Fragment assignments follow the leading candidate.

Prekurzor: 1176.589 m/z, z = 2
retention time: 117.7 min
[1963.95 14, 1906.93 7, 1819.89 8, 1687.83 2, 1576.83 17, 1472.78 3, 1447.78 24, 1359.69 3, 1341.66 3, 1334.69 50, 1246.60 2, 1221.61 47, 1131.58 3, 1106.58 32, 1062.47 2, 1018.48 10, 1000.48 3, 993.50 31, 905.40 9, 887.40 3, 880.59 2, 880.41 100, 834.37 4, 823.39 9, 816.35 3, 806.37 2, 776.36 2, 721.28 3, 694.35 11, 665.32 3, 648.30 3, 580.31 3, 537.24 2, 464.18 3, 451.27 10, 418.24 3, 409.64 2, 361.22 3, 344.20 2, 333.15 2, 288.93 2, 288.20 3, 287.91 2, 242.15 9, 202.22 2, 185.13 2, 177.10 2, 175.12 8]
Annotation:
- 175.12: y1
- 185.13: b2
- 242.15: b3
- 288.20: y2
- 451.27: y3
- 580.31: y4
- 648.30: b7
- 694.35: y5
- 776.36: b8
- 806.37: y6-NH3
- 823.39: y6
- 880.41: y7
- 887.40: b9-H2O
- 905.40: b9
- 993.50: y8
- 1000.48: b10-H2O
- 1018.48: b10
- 1106.58: y9
- 1131.58: b11
- 1221.61: y10
- 1246.60: b12
- 1334.69: y11
- 1341.66: b13-H2O
- 1359.69: b13
- 1447.78: y12
- 1472.78: b14
- 1576.83: y13
- 1687.83: y14-NH3
- 1819.89: y15
- 1906.93: y16
- 1963.95: y17
Best match: ALGFGSDQEILDLIGENEYLR [99%]
Modified residues: none; Molecular formula: C104H162N26O36; Theoretical neutral mass: 2351.1645 Da; Matched intensity: 91%; Cleavages seen: 19 of 20; From protein: DNA-directed RNA polymerase subunit beta (rpoB, P37870); Residues: 198-218; Species: Bacillus subtilis; Neutral mass: 2351.163 Da

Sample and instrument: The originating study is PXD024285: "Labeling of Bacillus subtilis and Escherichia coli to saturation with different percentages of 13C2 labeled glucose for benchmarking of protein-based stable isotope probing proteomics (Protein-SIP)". Organisms in this study: Escherichia coli and Bacillus subtilis subsp. subtilis 6051-HGW. Experimental condition: strain: ATCC 6051; material: cells; medium: Bacillus minimal medium with glucose; treatment: glucose-2-13C labeling; dose: 0% 13C2 glucose (natural abundance). The sample was digested using trypsin. Fragmentation was carried out by HCD, with Q Exactive Plus as the instrument.